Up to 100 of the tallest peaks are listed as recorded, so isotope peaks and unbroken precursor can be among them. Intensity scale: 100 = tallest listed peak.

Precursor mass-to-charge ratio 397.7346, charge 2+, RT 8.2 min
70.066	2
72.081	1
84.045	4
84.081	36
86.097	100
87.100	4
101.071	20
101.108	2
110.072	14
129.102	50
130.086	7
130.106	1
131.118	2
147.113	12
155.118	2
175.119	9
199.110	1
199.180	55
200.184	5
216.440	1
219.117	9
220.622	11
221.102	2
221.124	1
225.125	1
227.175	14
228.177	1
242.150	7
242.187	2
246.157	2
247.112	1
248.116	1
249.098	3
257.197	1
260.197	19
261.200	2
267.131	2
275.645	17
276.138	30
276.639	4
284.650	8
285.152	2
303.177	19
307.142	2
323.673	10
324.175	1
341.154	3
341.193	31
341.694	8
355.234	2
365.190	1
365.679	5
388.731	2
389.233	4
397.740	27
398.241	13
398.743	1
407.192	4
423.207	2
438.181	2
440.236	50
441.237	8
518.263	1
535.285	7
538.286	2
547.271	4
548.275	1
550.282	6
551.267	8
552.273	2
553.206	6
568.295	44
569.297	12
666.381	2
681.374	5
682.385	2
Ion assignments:
84.045: imm(Q-NH3)
86.097: imm(L/I)
87.100: imm(L/I) 13C
101.071: imm(Q)
110.072: imm(H)
175.119: y1
199.180: a2
200.184: a2 13C
220.622: y4++
221.124: y4++ 13C
227.175: b2
228.177: b2 13C
242.150: internal LQ
246.157: y2
276.138: y5-NH3++
276.639: y5-NH3++ 13C
284.650: y5++
285.152: y5++ 13C
303.177: y3
341.193: y6++
341.694: y6++ 13C
355.234: b3
388.731: p-H2O++
423.207: y4-NH3
440.236: y4
441.237: y4 13C
551.267: y5-NH3
552.273: y5-NH3 13C
568.295: y5
569.297: y5 13C
681.374: y6
Plausible peptides:
1. ILQHGAR, very strong, 99%
Modified residues: none | Formula: C34H59N13O9 | Mass error: -1.5 ppm | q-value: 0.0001 | Residues whose order the peaks leave open: none

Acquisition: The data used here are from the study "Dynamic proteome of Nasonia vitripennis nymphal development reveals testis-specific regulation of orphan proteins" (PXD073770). The biological source of the sample is Nasonia vitripennis. Enzyme used for proteolysis: trypsin. MS instrument: Q Exactive HF.